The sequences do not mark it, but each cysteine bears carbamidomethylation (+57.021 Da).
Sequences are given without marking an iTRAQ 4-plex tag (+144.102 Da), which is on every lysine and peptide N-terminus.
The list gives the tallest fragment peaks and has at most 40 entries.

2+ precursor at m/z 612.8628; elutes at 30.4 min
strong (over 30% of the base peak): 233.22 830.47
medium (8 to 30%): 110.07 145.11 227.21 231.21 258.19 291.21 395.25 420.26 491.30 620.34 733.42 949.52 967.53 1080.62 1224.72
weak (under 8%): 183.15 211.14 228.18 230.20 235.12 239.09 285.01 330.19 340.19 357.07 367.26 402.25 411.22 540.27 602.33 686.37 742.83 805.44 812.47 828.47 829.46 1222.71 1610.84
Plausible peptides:
- LHPLEAEK (99%)
PTMs: only the fixed ones
Molecular formula: C50[13C]6H93N13[15N]2O15
Calculated monoisotopic mass: 1223.7118 Da
Precursor error: -0.6 ppm
Explained intensity: 74%
Stretches of unproven order: none
Annotated peaks: 110.07: Imm-H, 145.11: tag ion, 183.15: internal PL-CO, 211.14: internal PL, 230.20: a1, 235.12: internal HP, 258.19: b1, 291.21: y1, 340.19: internal PLE, 367.26: a2, 395.25: b2, 402.25: y2-H2O, 411.22: internal PLEA, 420.26: y2, 491.30: y3, 540.27: internal PLEAE, 602.33: y4-H2O, 620.34: y4, 733.42: y5, 812.47: y6-H2O, 830.47: y6, 949.52: y7-H2O, 967.53: y7, 1224.72: precursor

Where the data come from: Species: Neisseria gonorrhoeae. Sample conditions: material: cells; medium: GC agar; time: 20 h growth; extract: whole-cell lysate, tryptic peptides; itraq channels: reference strain ATCC 49226 (114) and three cephalosporin-resistant clinical isolates (115, 116, 117). The protease here was trypsin. MS instrument: Q Exactive.